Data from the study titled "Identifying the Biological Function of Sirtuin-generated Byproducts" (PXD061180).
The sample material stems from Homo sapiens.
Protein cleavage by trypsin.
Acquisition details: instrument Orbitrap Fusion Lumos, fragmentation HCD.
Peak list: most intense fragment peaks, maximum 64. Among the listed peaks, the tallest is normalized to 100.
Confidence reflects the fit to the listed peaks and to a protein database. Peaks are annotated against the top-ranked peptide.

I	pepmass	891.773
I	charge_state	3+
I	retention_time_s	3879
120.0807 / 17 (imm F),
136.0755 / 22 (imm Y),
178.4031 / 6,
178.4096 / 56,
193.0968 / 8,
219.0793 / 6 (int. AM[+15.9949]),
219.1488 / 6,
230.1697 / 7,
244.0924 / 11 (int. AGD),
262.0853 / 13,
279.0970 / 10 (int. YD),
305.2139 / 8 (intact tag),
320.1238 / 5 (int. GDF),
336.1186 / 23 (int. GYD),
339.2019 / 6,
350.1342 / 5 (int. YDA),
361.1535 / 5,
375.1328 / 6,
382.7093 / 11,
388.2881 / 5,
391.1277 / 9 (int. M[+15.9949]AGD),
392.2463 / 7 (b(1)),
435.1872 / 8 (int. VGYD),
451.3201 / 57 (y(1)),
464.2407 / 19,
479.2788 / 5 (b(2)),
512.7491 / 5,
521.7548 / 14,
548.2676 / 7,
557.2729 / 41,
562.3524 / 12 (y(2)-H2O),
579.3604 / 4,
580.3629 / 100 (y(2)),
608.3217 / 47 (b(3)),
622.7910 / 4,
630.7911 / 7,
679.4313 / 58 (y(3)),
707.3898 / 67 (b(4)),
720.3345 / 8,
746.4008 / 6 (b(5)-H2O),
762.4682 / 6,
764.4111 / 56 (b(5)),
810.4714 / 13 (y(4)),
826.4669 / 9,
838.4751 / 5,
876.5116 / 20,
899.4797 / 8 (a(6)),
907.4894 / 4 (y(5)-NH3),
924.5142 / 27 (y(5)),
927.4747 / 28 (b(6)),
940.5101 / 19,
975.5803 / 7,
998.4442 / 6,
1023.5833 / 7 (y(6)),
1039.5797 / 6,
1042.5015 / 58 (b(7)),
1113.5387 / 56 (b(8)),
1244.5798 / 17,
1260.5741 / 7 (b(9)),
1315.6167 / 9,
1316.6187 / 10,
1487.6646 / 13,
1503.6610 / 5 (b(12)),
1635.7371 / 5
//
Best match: [+304.2071]-SSEVGYDAM[+15.9949]AGDFVNMVEK[+304.2071] 0.55 or [+304.2071]-SSEVGYDAMAGDFVNM[+15.9949]VEK[+304.2071] 0.45
From protein: 60 kDa heat shock protein, mitochondrial (HSPD1, P10809) | Position in protein: 498-516 | Organism: Homo sapiens | Observed mass: 2672.297 Da